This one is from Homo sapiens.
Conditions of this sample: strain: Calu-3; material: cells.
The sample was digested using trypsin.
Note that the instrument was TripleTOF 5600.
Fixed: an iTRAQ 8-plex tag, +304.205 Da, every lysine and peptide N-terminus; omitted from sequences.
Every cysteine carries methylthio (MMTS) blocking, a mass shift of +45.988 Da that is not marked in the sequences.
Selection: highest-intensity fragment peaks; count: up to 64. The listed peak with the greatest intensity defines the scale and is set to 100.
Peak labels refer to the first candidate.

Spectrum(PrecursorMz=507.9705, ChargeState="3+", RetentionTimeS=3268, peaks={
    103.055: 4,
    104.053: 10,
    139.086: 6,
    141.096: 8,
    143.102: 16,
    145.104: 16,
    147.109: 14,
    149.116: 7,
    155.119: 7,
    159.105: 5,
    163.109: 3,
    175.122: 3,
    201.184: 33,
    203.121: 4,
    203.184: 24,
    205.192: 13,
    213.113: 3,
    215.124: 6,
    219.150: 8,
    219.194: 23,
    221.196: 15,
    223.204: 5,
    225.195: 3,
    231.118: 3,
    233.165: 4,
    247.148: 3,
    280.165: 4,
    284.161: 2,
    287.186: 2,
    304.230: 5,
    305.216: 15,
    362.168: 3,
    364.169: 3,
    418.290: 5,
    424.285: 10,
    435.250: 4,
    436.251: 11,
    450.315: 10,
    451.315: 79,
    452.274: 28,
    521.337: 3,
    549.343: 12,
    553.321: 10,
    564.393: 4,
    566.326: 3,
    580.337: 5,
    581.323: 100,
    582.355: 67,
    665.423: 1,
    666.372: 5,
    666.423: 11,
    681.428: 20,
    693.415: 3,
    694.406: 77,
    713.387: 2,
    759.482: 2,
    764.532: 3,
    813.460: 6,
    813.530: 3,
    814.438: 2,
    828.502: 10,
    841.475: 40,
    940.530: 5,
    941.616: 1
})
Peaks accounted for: 451.315 y1 +K, 582.355 y2 +M, 681.428 y3 +V, 828.502 y4 +F, 452.274 b1 +F, 581.323 b2 +E, 694.406 b3 +L, 841.475 b4 +F, 940.530 b5 +V, 424.285 a1, 553.321 a2, 666.423 a3, 104.053 immonium M
Likeliest peptide: FELFVMK
Match confidence: 99%
Molecular formula: C59[13C]14H116N14[15N]2O16S | Intensity explained: 57% | Backbone bonds with an ion: 6 of 6 | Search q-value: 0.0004 | Taxon: Homo sapiens | Measured neutral mass: 1520.890 Da